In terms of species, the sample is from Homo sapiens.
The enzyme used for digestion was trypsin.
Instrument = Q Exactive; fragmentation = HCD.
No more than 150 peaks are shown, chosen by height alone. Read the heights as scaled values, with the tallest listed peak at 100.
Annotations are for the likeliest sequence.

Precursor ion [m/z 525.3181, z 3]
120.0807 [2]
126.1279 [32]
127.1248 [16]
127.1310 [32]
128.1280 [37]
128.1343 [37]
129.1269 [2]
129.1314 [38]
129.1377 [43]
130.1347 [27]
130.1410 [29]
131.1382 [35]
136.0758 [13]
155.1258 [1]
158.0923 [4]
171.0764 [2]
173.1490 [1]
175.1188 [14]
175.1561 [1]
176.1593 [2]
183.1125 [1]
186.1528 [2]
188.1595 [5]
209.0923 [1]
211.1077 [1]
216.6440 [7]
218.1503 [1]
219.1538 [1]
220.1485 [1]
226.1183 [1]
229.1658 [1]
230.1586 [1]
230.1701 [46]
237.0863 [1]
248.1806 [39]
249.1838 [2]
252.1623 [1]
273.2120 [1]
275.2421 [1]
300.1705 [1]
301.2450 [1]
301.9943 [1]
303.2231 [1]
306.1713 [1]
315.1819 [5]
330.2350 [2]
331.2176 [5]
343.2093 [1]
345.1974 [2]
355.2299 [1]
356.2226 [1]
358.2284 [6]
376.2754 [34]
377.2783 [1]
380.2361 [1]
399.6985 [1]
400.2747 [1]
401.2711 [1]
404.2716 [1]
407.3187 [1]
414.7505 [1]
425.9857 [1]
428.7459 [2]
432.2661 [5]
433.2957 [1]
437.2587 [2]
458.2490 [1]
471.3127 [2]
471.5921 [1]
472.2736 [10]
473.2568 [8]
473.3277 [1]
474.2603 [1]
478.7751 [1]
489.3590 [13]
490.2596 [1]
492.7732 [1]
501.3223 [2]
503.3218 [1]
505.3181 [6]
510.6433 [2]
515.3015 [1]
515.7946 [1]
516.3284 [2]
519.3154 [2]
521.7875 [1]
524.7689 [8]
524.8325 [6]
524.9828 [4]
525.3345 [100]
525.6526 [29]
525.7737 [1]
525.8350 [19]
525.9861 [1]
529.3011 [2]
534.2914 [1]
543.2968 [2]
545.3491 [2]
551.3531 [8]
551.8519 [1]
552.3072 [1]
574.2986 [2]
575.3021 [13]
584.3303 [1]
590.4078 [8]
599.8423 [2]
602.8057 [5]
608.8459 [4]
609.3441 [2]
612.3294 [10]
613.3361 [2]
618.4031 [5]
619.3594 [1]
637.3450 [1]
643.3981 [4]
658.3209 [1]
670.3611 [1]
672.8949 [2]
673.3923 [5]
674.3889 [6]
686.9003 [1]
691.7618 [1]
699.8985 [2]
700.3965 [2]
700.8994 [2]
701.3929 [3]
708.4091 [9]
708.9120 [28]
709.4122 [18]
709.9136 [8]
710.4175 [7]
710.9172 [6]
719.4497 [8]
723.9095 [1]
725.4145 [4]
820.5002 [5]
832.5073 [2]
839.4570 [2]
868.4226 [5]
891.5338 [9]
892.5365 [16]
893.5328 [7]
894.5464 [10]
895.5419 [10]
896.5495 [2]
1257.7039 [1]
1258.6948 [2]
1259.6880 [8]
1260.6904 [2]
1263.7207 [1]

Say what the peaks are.
tag ion at 230.1701 | reporter ion at 129.1377 | reporter ion at 129.1314 | reporter ion at 128.1343 | reporter ion at 128.1280 | reporter ion at 131.1382 | y1 at 376.2754 | reporter ion at 126.1279 | reporter ion at 127.1310 | reporter ion at 130.1410 | reporter ion at 130.1347 | reporter ion at 127.1248 | y2 at 489.3590 | b3-NH3 at 612.3294 | y3 at 590.4078 | b2 at 473.2568 | y7^2 at 551.3531 | b1 at 358.2284 | b3^2 at 315.1819 | b4-NH3 at 725.4145 | b5-NH3 at 839.4570 | b7^2 at 543.2968 | prec-H2O^3 at 519.3154 | a1 at 330.2350 | b8^2 at 599.8423 | y5 at 832.5073 | b5^2 at 428.7459 | reporter ion at 129.1269 | b3-NH3+i at 613.3361 | y1+i at 377.2783 | b6^2 at 492.7732 | y7^2+i at 551.8519 | b7-H2O^2 at 534.2914 | b2+i at 474.2603

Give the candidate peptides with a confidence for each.
1) [+229.1629]-QDRLNQTLK[+229.1629] | very strong, 99%

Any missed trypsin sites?
Cleavage did not occur after R3; the total is 1.

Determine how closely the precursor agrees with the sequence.
Against the calculated m/z of 525.3191, the error is -1.8 ppm.

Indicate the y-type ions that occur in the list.
y1, y2, y3, y5 and y7.

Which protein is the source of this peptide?
Heat shock 70 kDa protein 4L (HSPA4L, O95757), residues 565 to 573.